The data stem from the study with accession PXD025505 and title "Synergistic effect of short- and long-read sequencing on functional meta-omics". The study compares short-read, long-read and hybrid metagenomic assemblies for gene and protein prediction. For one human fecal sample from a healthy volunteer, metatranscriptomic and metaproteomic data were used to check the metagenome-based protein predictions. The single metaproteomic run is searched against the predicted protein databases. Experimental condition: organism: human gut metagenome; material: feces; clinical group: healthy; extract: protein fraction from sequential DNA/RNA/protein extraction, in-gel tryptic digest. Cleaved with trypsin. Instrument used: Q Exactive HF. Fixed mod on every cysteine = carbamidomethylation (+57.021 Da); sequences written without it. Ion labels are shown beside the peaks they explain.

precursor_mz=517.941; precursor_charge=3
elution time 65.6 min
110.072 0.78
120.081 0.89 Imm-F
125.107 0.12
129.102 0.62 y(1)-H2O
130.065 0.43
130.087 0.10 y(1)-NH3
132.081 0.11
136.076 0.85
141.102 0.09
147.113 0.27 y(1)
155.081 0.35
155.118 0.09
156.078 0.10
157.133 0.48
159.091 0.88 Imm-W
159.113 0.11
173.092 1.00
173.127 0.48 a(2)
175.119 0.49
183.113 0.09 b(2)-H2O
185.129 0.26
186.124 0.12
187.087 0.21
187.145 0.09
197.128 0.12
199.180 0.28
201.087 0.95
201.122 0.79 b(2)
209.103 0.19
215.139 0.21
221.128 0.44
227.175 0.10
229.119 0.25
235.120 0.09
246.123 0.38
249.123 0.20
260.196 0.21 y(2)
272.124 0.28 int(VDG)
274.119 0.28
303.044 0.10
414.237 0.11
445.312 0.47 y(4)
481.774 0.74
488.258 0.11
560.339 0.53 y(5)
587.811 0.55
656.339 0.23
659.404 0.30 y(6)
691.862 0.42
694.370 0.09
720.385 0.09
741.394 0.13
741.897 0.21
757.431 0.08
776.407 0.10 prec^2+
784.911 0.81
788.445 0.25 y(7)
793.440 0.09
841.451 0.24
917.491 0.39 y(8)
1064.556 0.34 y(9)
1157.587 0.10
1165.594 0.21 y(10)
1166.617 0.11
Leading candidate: LSWTFEEVDGKLK
Match confidence: 99%
Modifications: none | Chemical formula: C72H110N16O22 | Intensity explained: 35% | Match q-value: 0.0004 | Neutral mass: 1550.801 Da